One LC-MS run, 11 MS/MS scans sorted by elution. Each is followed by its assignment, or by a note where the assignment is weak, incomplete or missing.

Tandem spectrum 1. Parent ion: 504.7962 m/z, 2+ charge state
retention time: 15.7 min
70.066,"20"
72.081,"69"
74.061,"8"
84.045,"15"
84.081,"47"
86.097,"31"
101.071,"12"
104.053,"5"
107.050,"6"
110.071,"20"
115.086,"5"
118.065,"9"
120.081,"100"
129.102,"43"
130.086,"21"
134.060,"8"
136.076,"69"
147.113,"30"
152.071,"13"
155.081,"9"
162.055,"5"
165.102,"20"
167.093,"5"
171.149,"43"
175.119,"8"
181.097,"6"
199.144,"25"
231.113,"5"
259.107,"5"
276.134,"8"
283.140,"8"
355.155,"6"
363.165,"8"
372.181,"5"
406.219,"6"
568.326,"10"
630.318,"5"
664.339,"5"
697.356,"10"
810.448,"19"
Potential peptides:
1. VVIEHGQVK - 0.75
Observed mass: 1007.578 Da
Annotated peaks:
  147.113 y1 +K
  568.326 y5
  697.356 y6 +E
  810.448 y7 +I
  199.144 b2 +VV
  129.102 y1-H2O
  130.086 y1-NH3
  171.149 a2
  72.081 V immonium
  84.045 E-H2O immonium
  84.081 K-NH3 immonium
  86.097 L/I immonium
  101.071 Q immonium
  110.071 H immonium

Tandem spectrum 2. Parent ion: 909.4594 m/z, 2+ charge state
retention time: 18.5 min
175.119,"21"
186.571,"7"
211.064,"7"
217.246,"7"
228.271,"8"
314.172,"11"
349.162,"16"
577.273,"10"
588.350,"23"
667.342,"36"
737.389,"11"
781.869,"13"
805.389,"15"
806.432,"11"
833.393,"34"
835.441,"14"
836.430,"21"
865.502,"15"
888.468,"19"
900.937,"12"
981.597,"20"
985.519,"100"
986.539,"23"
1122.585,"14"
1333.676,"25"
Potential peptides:
1. AAINDPNHPYHSLVNR - 0.90
Modified residues: none; Elemental formula: C79H120N26O24; Error: +4.1 ppm; Intensity explained: 63%; Backbone bonds with an ion: 7 of 15; Species: Pseudoramibacter alactolyticus; Observed mass: 1816.904 Da
Annotated peaks:
  175.119 y1 +R
  588.350 y5
  888.468 y7 +YH
  985.519 y8 +P
  1122.585 y9 +H
  1333.676 y11 +PN
  667.342 y11^2+
  781.869 y13^2+ +ND
  833.393 b8
  900.937 prec-NH3^2+
  349.162 int. PNH

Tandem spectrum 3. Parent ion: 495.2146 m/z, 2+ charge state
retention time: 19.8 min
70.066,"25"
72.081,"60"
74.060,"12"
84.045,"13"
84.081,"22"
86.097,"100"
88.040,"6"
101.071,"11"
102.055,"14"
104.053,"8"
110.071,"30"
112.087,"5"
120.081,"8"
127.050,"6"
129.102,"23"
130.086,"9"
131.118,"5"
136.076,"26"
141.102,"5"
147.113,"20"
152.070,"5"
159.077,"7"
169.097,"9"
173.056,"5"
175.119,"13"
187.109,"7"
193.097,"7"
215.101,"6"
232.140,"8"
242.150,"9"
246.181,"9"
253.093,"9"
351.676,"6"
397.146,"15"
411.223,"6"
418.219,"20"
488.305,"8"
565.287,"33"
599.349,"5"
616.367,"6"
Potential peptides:
1. GDDHFWGR - 0.95
Modified residues: none; Elemental formula: C44H56N14O13; Error: -0.5 ppm; Intensity explained: 22%; Backbone bonds with an ion: 6 of 7; Species: Pseudoramibacter alactolyticus; Observed mass: 988.415 Da
Annotated peaks:
  175.119 y1 +R
  232.140 y2 +G
  418.219 y3 +W
  565.287 y4 +F
  351.676 y5^2+ +H
  173.056 b2 +GD
  88.040 D immonium
  110.071 H immonium
  112.087 R-NH3 immonium
  120.081 F immonium

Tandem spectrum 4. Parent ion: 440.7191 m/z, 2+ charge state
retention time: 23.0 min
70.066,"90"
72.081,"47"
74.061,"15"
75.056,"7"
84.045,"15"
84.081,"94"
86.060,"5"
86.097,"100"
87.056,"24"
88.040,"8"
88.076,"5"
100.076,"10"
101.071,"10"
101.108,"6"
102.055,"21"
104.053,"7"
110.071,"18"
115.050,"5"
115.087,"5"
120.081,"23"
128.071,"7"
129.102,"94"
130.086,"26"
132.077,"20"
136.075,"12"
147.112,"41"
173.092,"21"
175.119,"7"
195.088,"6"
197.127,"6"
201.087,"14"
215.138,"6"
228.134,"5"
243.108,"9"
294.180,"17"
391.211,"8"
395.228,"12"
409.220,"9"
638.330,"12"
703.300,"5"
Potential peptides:
1. NQGWTFK - 0.70
Observed mass: 879.424 Da
Annotated peaks:
  147.112 y1 +K
  294.180 y2 +F
  395.228 y3 +T
  638.330 y5 +GW
  243.108 b2 +NQ
  129.102 y1-H2O
  130.086 y1-NH3
  87.056 a1
  74.061 T immonium
  84.045 Q-NH3 immonium
  84.081 K-NH3 immonium
  101.071 Q immonium
  101.108 K immonium
  120.081 F immonium

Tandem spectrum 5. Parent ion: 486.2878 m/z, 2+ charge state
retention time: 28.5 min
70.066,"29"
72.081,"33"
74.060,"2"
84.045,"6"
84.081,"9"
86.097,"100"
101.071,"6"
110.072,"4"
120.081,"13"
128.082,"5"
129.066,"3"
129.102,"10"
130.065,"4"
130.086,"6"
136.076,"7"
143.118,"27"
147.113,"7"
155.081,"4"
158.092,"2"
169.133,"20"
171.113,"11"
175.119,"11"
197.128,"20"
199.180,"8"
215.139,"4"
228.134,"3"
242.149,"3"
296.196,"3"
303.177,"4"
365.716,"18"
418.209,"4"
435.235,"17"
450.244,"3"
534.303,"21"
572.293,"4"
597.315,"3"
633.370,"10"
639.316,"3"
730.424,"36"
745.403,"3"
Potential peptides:
1. AGIPVVPYR - 0.90
Modified residues: none; Elemental formula: C46H74N12O11; Error: +1.1 ppm; Intensity explained: 79%; Backbone bonds with an ion: 6 of 8; Species: Pseudoramibacter alactolyticus; Observed mass: 970.561 Da
Annotated peaks:
  175.119 y1 +R
  435.235 y3 +PY
  534.303 y4 +V
  633.370 y5 +V
  730.424 y6 +P
  365.716 y6^2+
  129.066 b2 +AG
  242.149 b3 +I
  158.092 y1-NH3
  418.209 y3-NH3
  101.071 a2
  143.118 int. GI-CO
  169.133 int. PV-CO
  171.113 int. GI
  197.128 int. PV
  296.196 int. PVV
  70.066 P immonium
  72.081 V immonium
  86.097 L/I immonium
  136.076 Y immonium

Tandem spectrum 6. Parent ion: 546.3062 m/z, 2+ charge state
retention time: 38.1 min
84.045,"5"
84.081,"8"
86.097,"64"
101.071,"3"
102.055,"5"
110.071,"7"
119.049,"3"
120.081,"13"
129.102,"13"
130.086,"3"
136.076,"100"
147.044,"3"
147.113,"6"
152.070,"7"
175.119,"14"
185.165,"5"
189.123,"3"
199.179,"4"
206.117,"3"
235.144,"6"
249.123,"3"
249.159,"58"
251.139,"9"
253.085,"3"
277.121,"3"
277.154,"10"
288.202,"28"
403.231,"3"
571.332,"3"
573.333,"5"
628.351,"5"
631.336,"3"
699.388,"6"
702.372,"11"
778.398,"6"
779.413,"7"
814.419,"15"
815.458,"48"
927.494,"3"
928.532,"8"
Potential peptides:
1. YILERVEGL - 0.50
Observed mass: 1090.598 Da
Annotated peaks:
  189.123 y2 +GL
  573.333 y5 +RVE
  702.372 y6 +E
  815.458 y7 +L
  928.532 y8 +I
  277.154 b2 +YI
  249.159 a2
  84.045 E-H2O immonium
  86.097 L/I immonium
  102.055 E immonium
  136.076 Y immonium

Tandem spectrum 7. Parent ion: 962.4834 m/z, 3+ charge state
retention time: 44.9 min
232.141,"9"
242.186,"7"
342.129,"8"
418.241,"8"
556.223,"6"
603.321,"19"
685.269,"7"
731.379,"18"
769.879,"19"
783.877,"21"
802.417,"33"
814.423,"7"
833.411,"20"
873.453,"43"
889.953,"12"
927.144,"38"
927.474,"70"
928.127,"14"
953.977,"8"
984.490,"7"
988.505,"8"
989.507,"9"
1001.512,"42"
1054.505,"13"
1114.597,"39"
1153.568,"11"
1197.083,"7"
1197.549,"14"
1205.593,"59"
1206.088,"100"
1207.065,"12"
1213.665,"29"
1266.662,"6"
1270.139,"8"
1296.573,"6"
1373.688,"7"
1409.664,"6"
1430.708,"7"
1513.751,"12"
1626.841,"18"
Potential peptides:
1. AGIK(ac)PEDVDEVLM(ox)GC(cam)VLQAAQGQSVGR - 0.80
2. (ac)-AGIKPEDVDEVLM(ox)GC(cam)VLQAAQGQSVGR - 0.10
The doubt is over which residue is modified.
Species: Pseudoramibacter alactolyticus; Observed mass: 2884.428 Da
Annotated peaks for the leading candidate:
  232.141 y2 +GR
  418.241 y4 +SV
  603.321 y6 +GQ
  731.379 y7 +Q
  802.417 y8 +A
  873.453 y9 +A
  1001.512 y10 +Q
  1114.597 y11 +L
  1213.665 y12 +V
  1373.688 y13 +C(cam)
  1430.708 y14 +G
  984.490 y10-NH3
  1513.751 y15-CH4SO
  1626.841 y16-CH4SO
  342.129 int. PED
  556.223 int. PEDVD
  685.269 int. PEDVDE

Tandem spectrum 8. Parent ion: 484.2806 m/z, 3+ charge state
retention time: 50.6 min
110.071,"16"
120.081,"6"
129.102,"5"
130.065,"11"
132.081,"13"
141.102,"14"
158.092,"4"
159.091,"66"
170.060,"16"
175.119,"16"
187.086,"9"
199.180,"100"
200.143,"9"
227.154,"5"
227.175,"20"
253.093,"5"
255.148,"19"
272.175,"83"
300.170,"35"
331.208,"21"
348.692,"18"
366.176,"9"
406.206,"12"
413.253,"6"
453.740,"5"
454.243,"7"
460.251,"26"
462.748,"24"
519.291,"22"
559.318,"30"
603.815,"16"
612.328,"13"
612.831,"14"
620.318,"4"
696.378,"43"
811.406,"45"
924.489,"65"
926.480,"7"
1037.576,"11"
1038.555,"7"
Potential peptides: no confident match
Observed mass: 1449.820 Da
Some peaks fit a peptide that may have been co-isolated: LLWILDHVEGVR (3+, m/z 483.95): y1 175.119, b2 227.175, y3 331.208, b3 413.253, y4 460.251, y5 559.318, y6 696.378, y7 811.406, y8 924.489, y9 1037.576

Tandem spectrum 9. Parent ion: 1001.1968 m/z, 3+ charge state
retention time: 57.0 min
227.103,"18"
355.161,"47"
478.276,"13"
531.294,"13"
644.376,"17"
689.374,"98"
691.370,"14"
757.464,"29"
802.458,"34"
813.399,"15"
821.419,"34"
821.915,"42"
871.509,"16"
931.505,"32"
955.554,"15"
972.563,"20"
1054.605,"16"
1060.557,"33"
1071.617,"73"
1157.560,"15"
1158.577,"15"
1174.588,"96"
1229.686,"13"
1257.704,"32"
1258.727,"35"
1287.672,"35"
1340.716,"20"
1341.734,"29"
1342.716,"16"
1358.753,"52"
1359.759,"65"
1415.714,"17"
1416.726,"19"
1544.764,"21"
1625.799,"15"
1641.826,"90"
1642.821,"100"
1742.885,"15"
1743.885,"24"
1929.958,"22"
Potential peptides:
1. K(ac)GGTFLLNTVWTPEQINEELPASMKR - 0.60
2. (ac)-KGGTFLLNTVWTPEQINEELPASMKR - 0.30
The doubt is over which residue is modified.
Species: Pseudoramibacter alactolyticus; Observed mass: 3000.569 Da
Annotated peaks for the leading candidate:
  689.374 y6
  802.458 y7 +L
  931.505 y8 +E
  1060.557 y9 +E
  1174.588 y10 +N
  1287.672 y11 +I
  1415.714 y12 +Q
  1544.764 y13 +E
  1641.826 y14 +P
  821.419 y14^2+
  1742.885 y15 +T
  1157.560 y10-NH3
  1342.716 b12-H2O
  227.103 int. PE
  355.161 int. PEQ
  821.915 y14^2+ isotope
  1416.726 y12 isotope
  1642.821 y14 isotope
  1743.885 y15 isotope

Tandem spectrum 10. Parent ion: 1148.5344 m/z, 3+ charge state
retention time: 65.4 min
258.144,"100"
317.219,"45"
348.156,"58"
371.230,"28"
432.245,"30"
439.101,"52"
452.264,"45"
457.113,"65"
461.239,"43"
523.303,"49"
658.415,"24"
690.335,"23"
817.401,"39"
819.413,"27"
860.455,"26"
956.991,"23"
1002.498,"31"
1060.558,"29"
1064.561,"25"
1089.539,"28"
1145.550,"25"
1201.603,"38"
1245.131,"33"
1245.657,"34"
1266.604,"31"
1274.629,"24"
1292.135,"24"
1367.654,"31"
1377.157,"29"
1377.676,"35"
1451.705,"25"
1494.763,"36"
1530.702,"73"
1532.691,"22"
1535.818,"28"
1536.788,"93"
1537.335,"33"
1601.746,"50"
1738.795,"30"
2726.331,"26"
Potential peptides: unidentified
Observed mass: 3442.581 Da

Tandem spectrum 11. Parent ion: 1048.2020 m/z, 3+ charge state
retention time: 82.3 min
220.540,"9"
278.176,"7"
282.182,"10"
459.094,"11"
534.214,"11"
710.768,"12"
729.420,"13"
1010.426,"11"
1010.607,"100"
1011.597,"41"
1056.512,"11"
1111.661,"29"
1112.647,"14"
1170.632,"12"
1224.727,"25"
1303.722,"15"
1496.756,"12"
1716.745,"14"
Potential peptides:
1. DGFDVQTDGGHFVILDMALTPALIAEGIAR - 0.60
Observed mass: 3141.584 Da
Annotated peaks:
  729.420 y7
  1010.607 y10 +PAL
  1111.661 y11 +T
  1224.727 y12 +L
  534.214 b5
  282.182 int. PAL

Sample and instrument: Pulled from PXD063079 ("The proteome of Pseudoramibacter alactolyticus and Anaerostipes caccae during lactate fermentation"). Organisms in this study: Anaerostipes caccae and Pseudoramibacter alactolyticus. Digest: trypsin. Spectra were acquired by HCD fragmentation; the instrument was Q Exactive.